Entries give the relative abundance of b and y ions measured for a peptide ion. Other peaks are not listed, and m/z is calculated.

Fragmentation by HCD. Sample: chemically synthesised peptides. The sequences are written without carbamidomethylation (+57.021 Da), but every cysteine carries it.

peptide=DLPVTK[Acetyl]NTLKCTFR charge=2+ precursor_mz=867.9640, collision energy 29
175.12	3	y1+
229.12	4	b2+
322.19	1	y2+
326.17	9	b3+
423.24	3	y3+
425.24	2	b4+
526.29	1	b5+
583.27	8	y4+
605.32	2	y9++
655.85	20	y10++
656.85	1	b11++
705.38	2	y11++
711.36	7	y5+
753.91	100	y12++
810.44	10	b7+
824.44	4	y6+
925.49	5	y7+
1039.54	14	y8+
1209.64	8	y9+
1310.69	13	y10+
1312.69	1	b11+
1409.76	4	y11+
1506.81	4	y12+

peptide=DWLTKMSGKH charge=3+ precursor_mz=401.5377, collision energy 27
156.08	100	y1+
280.14	2	y5++
302.11	33	b2+
341.19	7	y3+
344.18	21	y6++
394.71	46	y7++
415.20	1	b3+
428.23	15	y4+
451.25	95	y8++
544.29	6	y9++
559.27	25	y5+
687.36	14	y6+
788.41	7	y7+

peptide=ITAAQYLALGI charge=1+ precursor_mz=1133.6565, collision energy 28
189.12	2	y2+
215.14	3	b2+
286.18	7	b3+
302.21	5	y3+
357.21	18	b4+
373.24	4	y4+
485.27	31	b5+
486.33	4	y5+
648.34	82	b6+
649.39	7	y6+
761.42	55	b7+
777.45	3	y7+
832.46	100	b8+
945.54	27	b9+
1002.56	11	b10+
1020.57	2	y10+

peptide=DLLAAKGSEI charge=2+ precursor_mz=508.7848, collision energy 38
132.10	22	y1+
229.12	100	b2+
342.20	19	b3+
413.24	9	b4+
533.29	50	y5+
604.33	44	y6+
675.37	53	y7+
788.45	22	y8+

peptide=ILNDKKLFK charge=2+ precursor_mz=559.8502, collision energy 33
147.11	38	y1+
227.18	33	b2+
294.18	28	y2+
332.23	1	y5++
341.22	5	b3+
389.74	3	y6++
407.27	14	y3+
446.77	45	y7++
456.25	5	b4+
486.80	2	b8++
503.31	85	y8++
535.36	22	y4+
584.34	5	b5+
663.46	29	y5+
712.44	16	b6+
778.48	25	y6+
825.52	13	b7+
892.53	100	y7+
972.59	9	b8+
1005.61	26	y8+

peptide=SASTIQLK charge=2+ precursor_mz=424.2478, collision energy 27
147.11	9	y1+
159.08	47	b2+
246.11	4	b3+
260.20	8	y2+
301.70	1	y5++
345.21	3	y6++
388.26	10	y3+
501.34	19	y4+
602.39	18	y5+
689.42	100	y6+
760.46	7	y7+